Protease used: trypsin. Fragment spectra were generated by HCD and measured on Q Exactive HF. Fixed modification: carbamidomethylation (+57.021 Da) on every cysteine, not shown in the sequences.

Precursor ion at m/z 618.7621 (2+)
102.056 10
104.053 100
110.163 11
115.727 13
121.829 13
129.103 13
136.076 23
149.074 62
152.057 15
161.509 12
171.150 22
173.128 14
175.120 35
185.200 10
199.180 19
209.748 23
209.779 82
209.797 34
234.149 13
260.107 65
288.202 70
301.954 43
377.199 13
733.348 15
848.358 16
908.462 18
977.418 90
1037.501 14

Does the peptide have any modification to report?
No reportable modification.

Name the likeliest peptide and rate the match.
MQEDNTDDLR
Chance of being right: 99%

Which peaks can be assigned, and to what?
102.056: imm(E)
104.053: imm(M)
175.120: y1
260.107: b2
288.202: y2
733.348: y6
977.418: y8